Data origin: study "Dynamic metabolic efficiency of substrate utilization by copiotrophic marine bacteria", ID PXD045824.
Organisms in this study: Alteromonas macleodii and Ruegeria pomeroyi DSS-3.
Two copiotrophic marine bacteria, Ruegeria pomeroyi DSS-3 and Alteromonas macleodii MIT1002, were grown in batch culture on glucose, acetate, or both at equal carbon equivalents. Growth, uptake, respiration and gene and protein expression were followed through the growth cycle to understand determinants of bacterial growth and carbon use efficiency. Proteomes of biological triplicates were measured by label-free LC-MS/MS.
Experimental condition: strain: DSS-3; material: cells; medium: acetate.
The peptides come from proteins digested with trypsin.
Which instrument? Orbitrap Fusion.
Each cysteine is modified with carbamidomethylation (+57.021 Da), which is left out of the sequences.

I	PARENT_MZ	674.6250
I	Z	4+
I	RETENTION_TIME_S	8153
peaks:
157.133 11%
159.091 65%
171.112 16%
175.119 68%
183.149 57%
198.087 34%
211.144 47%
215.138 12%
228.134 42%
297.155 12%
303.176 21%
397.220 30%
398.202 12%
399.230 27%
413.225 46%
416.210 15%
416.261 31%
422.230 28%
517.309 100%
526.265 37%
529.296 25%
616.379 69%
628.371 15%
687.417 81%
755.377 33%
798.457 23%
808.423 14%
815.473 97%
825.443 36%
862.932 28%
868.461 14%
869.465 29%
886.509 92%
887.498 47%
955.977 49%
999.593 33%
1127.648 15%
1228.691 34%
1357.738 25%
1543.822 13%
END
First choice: INSTLVNTVPLWETQLAQAVTIQR
Confidence: confident, 99%
Modified residues: none
Error: +0.2 ppm
Share of listed intensity explained: 76%
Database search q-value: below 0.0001
Species: Ruegeria pomeroyi
Neutral mass: 2694.471 Da
Stretches of unproven order: I1-N2, S3-T4, N7-L11
Peak assignments: 517.309 -> y4, 815.473 -> y7, 886.509 -> y8, 687.417 -> y6, 616.379 -> y5, 175.119 -> y1, 159.091 -> imm W, 183.149 -> internal PL-CO, 211.144 -> internal PL, 228.134 -> b2, 526.265 -> internal PLWE, 825.443 -> b8-H2O, 1228.691 -> y11, 999.593 -> y9, 416.261 -> y3, 397.220 -> internal PLW, 399.230 -> y3-NH3, 529.296 -> b5, 1357.738 -> y12, 303.176 -> y2, 171.112 -> internal AV, 416.210 -> b4, 1127.648 -> y10, 628.371 -> b6, 1543.822 -> y13, 215.138 -> internal TL, 297.155 -> b3-H2O, 398.202 -> b4-H2O